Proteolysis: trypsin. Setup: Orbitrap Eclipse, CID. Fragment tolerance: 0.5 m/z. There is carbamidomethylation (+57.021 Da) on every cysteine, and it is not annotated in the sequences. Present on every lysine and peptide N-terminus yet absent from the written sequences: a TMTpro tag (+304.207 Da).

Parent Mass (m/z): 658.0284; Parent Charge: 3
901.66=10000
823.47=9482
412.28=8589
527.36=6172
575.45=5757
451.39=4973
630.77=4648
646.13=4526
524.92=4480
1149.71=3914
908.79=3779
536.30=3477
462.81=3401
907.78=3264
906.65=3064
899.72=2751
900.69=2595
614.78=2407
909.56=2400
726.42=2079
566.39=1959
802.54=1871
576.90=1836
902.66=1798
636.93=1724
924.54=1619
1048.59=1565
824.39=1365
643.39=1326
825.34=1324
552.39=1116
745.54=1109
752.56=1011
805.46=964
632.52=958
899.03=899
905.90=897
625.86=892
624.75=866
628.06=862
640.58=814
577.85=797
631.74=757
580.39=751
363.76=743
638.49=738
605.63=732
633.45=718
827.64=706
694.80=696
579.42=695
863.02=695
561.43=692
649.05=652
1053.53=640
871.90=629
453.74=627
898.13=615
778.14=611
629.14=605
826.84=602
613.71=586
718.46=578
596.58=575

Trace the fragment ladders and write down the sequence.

Converting the precursor at m/z 658.0284 (3+) to neutral mass gives 1971.063 Da.

We read the y series from the C-terminus, starting from water plus a proton (19.018):
y1 451.39: +432.37 = K(+304.21)
y2 566.39: +115.00 = D
y3 726.42: +160.03 = C(+57.02)
y4 823.47: +97.05 = P
y5 924.54: +101.07 = T
Whole peptide (MH+) minus the last y ion: 1047.53 = an open gap

We read the b series from the N-terminus, starting from a proton (1.007):
b(n) 632.52: +631.51 = an open gap
b(n) 745.54: +113.02 = L/I
b(n) 802.54: +57.00 = G
b(n) 901.66: +99.12 = V
b(n) 1048.59: +146.93 = possibly F, or M(+15.99)
b(n) 1149.71: +101.12 = T

Together the steps give <gap 631.51>LGV<gap 146.93>TPCDK, with each open stretch written as its mass. Mass does not tell L from I, so L stands for either.

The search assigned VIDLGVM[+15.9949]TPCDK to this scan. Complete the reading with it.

631.51 = [+304.2071]-VID (calculated 631.387)
146.93 = M[+15.9949] (calculated 147.035)
The peptide's calculated mass is 1971.067 Da.

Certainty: 99%
Assignments:
- 901.66: b6+
- 823.47: y4+
- 412.28: y4++
- 575.45: b8++
- 451.39: y1+
- 524.92: b7++
- 1149.71: b8+
- 536.30: y6++
- 462.81: y5++
- 614.78: y8++ or b9-H2O++
- 726.42: y3+
- 566.39: y2+
- 802.54: b5+
- 576.90: y7-H2O++
- 902.66: b6+ iso1
- 924.54: y5+
- 1048.59: b7+
- 824.39: y4+ iso1
- 745.54: b4+
- 752.56: b11-H2O++
- 805.46: y4-H2O+
- 632.52: b3+
- 363.76: y3++
- 1053.53: y6-H2O+